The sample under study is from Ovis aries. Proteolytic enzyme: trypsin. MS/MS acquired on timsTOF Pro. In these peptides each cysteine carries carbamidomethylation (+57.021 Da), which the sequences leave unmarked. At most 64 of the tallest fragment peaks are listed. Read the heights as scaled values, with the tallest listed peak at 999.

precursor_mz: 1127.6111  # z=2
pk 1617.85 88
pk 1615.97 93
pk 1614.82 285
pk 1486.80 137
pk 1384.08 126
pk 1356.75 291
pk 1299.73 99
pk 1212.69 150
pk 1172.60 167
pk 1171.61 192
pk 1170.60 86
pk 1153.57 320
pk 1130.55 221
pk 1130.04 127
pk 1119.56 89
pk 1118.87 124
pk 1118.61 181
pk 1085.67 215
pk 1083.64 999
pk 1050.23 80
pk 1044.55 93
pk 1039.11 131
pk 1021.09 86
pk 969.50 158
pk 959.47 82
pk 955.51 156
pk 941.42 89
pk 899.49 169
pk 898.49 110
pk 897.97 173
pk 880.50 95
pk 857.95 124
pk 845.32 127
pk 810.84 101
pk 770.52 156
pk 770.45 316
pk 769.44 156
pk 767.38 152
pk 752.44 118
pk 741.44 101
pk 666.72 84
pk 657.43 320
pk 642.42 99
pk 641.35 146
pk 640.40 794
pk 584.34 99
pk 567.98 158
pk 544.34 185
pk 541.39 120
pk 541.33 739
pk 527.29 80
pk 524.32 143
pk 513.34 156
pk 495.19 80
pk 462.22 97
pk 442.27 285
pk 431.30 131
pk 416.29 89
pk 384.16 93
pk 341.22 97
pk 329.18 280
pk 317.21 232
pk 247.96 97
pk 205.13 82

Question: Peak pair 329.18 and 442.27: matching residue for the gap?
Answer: gap=113.09; residue=leucine or isoleucine (L/I); residue mass=113.08

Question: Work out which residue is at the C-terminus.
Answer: Lysine, symbol K.

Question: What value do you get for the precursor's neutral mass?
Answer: Taking the proton mass 1.00728 off the m/z and then multiplying by 2 gives 2253.208 Da.

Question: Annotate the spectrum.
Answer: y4+ 416.29, y5+ 544.34, y6+ 657.43, y7+ 770.52, y10+ 1083.64, y11+ 1212.69, y12+ 1299.73, y13+ 1356.75, y15+ 1614.82, b3+ 329.18, b4+ 442.27, b5+ 541.33, b6+ 640.40, b7+ 769.44, b8+ 898.49, b9+ 955.51, y12-H2O++ 641.35, y17-H2O++ 897.97, b11-H2O+ 1153.57, a5+ 513.34, prec-H2O++ 1118.61

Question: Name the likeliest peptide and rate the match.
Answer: SQLIVVEEGSEPSELIQVLGK
Confidence: near certain

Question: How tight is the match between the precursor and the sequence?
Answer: theoretical_mz=1127.6125; error=-1.2 ppm.

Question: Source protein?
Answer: Scinderin (SCIN, A0AC11AS03), residues 206 to 226 (shared; other genes: 1).